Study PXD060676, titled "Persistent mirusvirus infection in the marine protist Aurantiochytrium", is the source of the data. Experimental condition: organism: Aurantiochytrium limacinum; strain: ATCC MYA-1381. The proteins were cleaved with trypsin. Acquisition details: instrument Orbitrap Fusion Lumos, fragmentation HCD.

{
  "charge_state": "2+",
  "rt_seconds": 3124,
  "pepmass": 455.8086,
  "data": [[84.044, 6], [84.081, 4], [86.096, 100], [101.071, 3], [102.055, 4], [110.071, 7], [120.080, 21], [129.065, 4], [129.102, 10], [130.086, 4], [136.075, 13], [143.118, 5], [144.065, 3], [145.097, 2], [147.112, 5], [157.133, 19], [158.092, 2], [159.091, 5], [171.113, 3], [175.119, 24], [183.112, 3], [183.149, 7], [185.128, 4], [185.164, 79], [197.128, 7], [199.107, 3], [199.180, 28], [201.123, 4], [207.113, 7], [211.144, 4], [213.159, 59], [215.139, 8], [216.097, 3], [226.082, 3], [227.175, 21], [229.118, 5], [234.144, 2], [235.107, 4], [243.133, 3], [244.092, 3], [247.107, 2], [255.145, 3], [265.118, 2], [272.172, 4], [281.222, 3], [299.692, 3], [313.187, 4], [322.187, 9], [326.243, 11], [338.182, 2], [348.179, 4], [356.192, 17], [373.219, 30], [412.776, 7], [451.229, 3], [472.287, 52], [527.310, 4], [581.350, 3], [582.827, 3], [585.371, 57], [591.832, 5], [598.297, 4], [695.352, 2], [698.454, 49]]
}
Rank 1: VLLLVPTR
How sure: strong, 95%
Modified residues: none
Chemical formula: C43H79N11O10
Explained intensity: 69%
Bond coverage: 5 of 7
Neutral mass: 909.603 Da
Residues whose order the peaks leave open: V1-L2, P6-T7
Peak assignments: {"y1+": 175.119, "y3+": 373.219, "y4+": 472.287, "y5+": 585.371, "y6+": 698.454, "b2+": 213.159, "b3+": 326.243, "y1-NH3+": 158.092, "y3-NH3+": 356.192, "a2+": 185.164, "PT-CO internal": 171.113, "VP internal": 197.128, "PT internal": 199.107, "LL-CO internal": 199.180, "LL internal": 227.175, "L/I immonium": 86.096}